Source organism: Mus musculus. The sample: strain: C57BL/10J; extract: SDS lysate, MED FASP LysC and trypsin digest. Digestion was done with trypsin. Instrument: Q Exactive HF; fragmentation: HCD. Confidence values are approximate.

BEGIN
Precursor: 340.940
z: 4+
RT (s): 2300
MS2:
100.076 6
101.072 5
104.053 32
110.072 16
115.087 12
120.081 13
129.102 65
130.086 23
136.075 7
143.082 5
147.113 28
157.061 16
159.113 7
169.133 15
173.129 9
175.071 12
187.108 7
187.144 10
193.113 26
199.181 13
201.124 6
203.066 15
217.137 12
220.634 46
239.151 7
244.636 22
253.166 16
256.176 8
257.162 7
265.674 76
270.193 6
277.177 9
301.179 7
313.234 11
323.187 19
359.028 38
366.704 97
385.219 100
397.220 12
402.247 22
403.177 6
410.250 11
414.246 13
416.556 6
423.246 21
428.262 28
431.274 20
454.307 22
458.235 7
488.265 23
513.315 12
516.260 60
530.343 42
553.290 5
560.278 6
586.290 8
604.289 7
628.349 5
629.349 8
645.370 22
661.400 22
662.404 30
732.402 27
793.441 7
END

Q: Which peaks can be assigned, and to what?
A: 147.113 y1 +K; 431.274 y3 +RQ; 530.343 y4 +V; 265.674 y4^2; 645.370 y5 +D; 323.187 y5^2; 732.402 y6 +S; 366.704 y6^2; 423.246 y7^2 +L; 416.556 y10^3 +RDM; 270.193 b2 +LR; 385.219 b3 +D; 193.113 b3^2; 516.260 b4 +M; 629.349 b5 +L; 129.102 y1-18; 130.086 y1-17; 414.246 y3-17; 513.315 y4-17; 257.162 y4-17^2; 253.166 b2-17; 488.265 a4; 173.129 internal LS-28; 175.071 internal SD-28; 201.124 internal LS; 203.066 internal SD; 256.176 internal VR; 403.177 internal RDM; 458.235 internal SDVR; 101.072 immonium Q; 104.053 immonium M

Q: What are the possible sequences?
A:
* LRDMLSDVRQK - 99%

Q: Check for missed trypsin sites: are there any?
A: 2 in total, after R2 and R9.

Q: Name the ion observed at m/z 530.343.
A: The peak at m/z 530.343 comes from y4, that is, the last 4 residues (VRQK), charge 1+.

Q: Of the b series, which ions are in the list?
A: b2, b3, b4 and b5.

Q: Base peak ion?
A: m/z 385.219 is assigned as b3, that is, the first 3 residues (LRD), charge 1+.